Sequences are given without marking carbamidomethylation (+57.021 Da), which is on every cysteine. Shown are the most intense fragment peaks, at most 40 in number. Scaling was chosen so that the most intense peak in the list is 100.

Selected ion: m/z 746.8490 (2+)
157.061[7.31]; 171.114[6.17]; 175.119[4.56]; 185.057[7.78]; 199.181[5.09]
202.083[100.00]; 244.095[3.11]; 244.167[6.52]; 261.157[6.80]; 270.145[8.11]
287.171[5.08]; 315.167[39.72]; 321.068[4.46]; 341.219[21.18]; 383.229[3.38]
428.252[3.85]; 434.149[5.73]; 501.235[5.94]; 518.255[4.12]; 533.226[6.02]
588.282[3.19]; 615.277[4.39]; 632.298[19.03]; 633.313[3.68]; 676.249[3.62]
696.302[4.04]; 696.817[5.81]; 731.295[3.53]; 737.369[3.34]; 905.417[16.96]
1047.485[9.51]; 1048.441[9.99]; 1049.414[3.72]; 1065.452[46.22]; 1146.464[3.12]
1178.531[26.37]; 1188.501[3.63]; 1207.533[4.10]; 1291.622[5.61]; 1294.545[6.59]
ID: SNIICCINQENK
Confidence: 99%
Modified residues: only the fixed ones
Calculated monoisotopic mass: 1491.6810 Da
Explained intensity: 76%
Bonds covered: 7 of 11
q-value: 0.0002
Precursor neutral mass: 1491.683 Da
Order not shown by the fragments: S1-N2, C6-I7, Q9-E10, N11-K12
Interpreted peaks: 202.083 (b2); 1065.452 (y8); 315.167 (b3); 1178.531 (y9); 341.219 (NII internal); 632.298 (y5); 905.417 (y7); 185.057 (b2-17); 261.157 (y2); 533.226 (y8^2); 501.235 (y4-17); 1291.622 (y10); 287.171 (a3); 321.068 (CC internal); 615.277 (y5-17); 518.255 (y4); 428.252 (b4); 731.295 (b6-17); 588.282 (b5); 244.095 (EN internal)

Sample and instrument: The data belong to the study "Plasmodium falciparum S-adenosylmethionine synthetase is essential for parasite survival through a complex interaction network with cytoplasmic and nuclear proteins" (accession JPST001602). Biotin labelling (50 µM); streptavidin bead enrichment; SP3 tryptic digestion; nanoLC on HSS-T3 C18 with a 40-min gradient; Orbitrap Exploris 480 positive-mode DDA Top10; label-free quantification in MaxQuant; three technical replicates. Experimental condition: organism: Plasmodium falciparum; strain: NF54; extract: streptavidin pull-down of biotinylated proteins; method: nanoLC-MS/MS Orbitrap Exploris 480 DDA positive mode. Protease: trypsin. Note that fragmentation was by HCD.